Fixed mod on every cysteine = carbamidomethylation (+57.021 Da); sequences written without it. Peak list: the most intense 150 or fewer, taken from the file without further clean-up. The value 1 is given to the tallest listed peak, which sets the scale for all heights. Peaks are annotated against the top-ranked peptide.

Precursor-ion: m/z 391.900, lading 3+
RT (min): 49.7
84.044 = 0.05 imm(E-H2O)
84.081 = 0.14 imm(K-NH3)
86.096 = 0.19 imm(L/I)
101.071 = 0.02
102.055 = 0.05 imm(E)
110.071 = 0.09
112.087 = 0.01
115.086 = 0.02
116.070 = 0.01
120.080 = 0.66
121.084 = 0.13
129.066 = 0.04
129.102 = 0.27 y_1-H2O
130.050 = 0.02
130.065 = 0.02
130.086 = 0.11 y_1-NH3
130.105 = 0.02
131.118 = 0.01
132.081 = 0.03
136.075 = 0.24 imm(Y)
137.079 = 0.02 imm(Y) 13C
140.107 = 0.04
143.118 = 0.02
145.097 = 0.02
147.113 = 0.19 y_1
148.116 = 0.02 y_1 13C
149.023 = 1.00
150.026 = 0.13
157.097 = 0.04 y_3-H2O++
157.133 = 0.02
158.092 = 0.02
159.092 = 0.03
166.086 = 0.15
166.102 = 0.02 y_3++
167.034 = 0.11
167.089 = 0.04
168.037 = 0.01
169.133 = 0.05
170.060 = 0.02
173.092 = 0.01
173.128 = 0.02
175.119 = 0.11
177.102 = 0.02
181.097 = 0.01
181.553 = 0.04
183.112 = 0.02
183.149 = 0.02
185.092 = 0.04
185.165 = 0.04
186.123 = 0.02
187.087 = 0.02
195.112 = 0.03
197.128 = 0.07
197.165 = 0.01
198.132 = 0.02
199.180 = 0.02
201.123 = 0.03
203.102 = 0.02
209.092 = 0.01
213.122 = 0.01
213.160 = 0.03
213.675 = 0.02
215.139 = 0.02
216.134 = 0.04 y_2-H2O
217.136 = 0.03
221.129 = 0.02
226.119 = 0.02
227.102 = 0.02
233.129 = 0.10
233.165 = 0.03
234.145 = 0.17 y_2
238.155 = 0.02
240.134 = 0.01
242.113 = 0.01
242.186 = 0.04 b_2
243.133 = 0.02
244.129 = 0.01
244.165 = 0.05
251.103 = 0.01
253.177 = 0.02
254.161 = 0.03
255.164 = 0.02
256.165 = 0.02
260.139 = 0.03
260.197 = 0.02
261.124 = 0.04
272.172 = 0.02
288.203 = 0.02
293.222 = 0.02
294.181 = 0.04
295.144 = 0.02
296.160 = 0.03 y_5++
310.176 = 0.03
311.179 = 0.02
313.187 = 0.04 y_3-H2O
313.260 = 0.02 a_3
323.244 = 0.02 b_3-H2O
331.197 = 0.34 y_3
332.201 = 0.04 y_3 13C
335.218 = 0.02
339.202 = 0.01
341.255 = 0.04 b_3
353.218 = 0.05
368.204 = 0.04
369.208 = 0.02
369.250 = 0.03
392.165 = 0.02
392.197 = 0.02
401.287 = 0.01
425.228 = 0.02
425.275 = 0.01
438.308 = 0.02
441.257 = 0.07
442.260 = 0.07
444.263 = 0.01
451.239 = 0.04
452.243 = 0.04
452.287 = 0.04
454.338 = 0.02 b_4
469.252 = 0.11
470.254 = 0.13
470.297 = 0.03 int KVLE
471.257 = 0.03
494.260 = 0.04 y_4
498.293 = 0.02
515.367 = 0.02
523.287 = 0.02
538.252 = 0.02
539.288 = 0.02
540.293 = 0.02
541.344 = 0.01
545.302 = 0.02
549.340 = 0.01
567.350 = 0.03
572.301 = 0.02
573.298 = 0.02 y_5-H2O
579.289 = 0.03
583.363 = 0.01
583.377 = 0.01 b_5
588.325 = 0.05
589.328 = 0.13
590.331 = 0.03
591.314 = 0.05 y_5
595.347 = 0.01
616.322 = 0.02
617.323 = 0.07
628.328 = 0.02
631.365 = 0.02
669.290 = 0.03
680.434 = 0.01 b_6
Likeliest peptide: LKVLEPYPSK
P(correct): 0.99
Theoretical neutral mass: 1172.6805 Da | Explained intensity: 29% | Source protein: Leucine--tRNA ligase, cytoplasmic (LARS1, Q9P2J5) | Location: 269-278 | Organism: Homo sapiens | Observed mass: 1172.678 Da | Order not shown by the fragments: L1-K2

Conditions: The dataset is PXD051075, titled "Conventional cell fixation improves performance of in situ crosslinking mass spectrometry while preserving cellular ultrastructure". The study covers Escherichia coli and Homo sapiens. Conditions of this sample: strain: A549; material: cells; treatment: no fixation; dose: 1 mM labeling reagent; time: 30 min labeling; medium: Ham's F-12K with 10% FBS. The proteins were cleaved with trypsin. Fragmentation was carried out by HCD, with Orbitrap Eclipse as the instrument.